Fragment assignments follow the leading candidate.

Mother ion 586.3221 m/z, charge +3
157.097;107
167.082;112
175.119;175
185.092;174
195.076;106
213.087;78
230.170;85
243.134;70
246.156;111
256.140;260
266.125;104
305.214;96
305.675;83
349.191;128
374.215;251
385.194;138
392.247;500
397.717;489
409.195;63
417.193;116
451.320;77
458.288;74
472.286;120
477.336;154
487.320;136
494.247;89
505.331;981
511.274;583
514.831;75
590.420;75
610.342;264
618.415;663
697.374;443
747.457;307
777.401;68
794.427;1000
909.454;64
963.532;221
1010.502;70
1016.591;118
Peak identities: int PS-CO = 157.097, int PS-H2O = 167.082, y1 = 175.119, int PS = 185.092, int DP = 213.087, int LE = 243.134, y2 = 246.156, y4^2+ = 256.140, int HQ = 266.125, cleaved tag = 305.214, y5^2+ = 305.675, y6^2+ = 349.191, y3 = 374.215, b1 = 392.247, y7^2+ = 397.717, a2 = 477.336, b2-H2O = 487.320, y4-NH3 = 494.247, b2 = 505.331, y4 = 511.274, a3 = 590.420, y5 = 610.342, b3 = 618.415, y6 = 697.374, b4 = 747.457, y7-NH3 = 777.401, y7 = 794.427, y8 = 909.454, b6 = 963.532, y9 = 1010.502
First choice: (tmtpro)-SILETDPSVHQAR
How sure: very high
Mods: a TMTpro tag on the N-terminus; Molecular formula: C69[13C]7H126N20[15N]2O25; Calculated monoisotopic mass: 1755.9440 Da; Precursor mass error: +0.3 ppm; Share of listed intensity explained: 89%; Taxon: Rattus norvegicus; Measured neutral mass: 1755.944 Da

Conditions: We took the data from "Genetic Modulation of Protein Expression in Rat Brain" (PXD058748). Sampled organism(s): Rattus norvegicus. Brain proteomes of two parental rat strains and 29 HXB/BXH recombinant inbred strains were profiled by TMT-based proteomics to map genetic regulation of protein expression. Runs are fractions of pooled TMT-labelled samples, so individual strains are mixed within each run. Digested with trypsin. Run on Orbitrap Fusion, fragmented with HCD.